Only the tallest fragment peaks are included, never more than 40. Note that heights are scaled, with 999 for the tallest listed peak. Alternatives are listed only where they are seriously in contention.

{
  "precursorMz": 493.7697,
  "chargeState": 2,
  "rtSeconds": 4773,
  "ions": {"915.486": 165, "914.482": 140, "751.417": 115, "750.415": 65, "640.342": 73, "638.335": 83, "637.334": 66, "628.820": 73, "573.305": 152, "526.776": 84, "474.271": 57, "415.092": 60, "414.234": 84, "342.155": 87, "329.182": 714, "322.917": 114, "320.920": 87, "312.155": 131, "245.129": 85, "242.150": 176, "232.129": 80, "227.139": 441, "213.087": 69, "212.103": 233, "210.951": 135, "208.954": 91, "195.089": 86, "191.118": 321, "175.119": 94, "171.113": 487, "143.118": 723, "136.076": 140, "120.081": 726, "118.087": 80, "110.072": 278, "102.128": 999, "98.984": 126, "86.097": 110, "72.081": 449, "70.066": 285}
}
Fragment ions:
m/z 118.09: y1
m/z 232.13: y2
m/z 329.18: y3
m/z 573.31: y5
m/z 171.11: b2
m/z 242.15: b3
m/z 414.23: b5
m/z 312.16: y3-17
m/z 640.34: b7-18
m/z 143.12: a2
m/z 212.10: internal-PN
m/z 245.13: internal-PF
m/z 70.07: imm. P
m/z 72.08: imm. V
m/z 120.08: imm. F
Proposed sequence: AVAATPFPNV
P(correct): 99%
Alternatives: none
Modified residues: none
Chemical formula: C46H71N11O13
Theoretical neutral mass: 985.5233 Da
Mass error: +1.6 ppm
Share of listed intensity explained: 52%
Order taken from the database: A1-V2, A4-T5, P6-F7

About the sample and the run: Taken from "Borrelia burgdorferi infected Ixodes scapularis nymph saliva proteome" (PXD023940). The protease used was trypsin. Note that the instrument was Q Exactive.